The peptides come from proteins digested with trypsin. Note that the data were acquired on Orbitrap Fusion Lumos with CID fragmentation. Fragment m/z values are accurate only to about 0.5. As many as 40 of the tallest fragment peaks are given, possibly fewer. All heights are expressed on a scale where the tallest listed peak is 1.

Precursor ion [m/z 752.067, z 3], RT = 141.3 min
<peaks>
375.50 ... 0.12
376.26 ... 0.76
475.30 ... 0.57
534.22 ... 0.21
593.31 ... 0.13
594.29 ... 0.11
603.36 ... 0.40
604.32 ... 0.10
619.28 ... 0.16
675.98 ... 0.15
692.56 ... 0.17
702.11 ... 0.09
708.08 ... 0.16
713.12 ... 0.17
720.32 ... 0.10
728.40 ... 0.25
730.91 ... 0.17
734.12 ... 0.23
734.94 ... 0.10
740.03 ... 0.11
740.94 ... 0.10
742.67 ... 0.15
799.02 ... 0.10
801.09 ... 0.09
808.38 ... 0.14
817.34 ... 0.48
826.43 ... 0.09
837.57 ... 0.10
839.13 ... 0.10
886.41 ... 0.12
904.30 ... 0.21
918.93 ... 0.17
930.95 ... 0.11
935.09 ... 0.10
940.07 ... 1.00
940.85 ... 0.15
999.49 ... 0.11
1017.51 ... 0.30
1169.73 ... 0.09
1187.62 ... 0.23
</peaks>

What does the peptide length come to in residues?
19 residues long.

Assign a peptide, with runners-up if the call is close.
#1 EGTIGDM(ox)AILGITESFQVK(tmt) | 99%

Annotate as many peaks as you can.
y1 at 376.26, y2 at 475.30, y3 at 603.36, y5 at 837.57, y9(2+) at 619.28, y10(2+) at 675.98, b7 at 720.32, b9 at 904.30, b10 at 1017.51, b12 at 1187.62, b16(2+) at 826.43, b18(2+) at 940.07, b9-H2O at 886.41, b10-H2O at 999.49, b16-H2O(2+) at 817.34, b18-H2O(2+) at 930.95, y3 13C at 604.32

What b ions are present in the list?
b7, b9, b10, b12, b16 and b18.